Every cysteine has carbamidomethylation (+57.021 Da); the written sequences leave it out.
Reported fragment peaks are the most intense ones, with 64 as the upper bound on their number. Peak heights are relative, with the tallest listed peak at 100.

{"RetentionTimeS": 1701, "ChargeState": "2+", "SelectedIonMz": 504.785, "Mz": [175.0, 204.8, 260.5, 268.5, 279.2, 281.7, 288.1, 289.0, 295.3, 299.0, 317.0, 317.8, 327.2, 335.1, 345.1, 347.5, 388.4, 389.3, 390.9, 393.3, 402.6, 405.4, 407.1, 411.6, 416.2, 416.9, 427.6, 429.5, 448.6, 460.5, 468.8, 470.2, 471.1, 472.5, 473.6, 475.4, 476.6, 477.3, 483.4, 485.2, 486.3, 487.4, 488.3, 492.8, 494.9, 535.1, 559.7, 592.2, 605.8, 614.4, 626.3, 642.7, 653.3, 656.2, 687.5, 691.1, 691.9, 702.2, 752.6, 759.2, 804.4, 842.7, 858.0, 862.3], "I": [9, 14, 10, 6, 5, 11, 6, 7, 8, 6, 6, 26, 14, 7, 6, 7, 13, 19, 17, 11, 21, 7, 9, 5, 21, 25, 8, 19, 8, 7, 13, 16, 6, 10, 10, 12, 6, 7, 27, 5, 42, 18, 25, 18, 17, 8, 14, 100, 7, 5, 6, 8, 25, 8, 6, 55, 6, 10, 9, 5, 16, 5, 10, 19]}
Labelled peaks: 407.1 = y3; 535.1 = y4; 592.2 = y5; 691.1 = y6; 804.4 = y7; 402.6 = y7^2; 204.8 = b2; 317.8 = b3; 416.9 = b4; 862.3 = b8
Hits:
1. GFLVGQIM(ox)K (prob. 99%)
Elemental formula: C46H77N11O12S
Monoisotopic mass: 1007.5474 Da
Intensity explained: 33%
Bond coverage: 6 of 8
Organism: Trichococcus patagoniensis
Observed mass: 1007.555 Da

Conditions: The material is from Trichococcus patagoniensis. Experimental condition: strain: DSM 18806T; material: cells; treatment: growth at 0 °C; extract: French press lysate, in-gel tryptic digest; fraction: gel slice c. The peptides result from digestion with trypsin. Acquisition details: instrument LTQ Orbitrap, fragmentation CID. The fragment scans are low resolution (about ±0.5 m/z).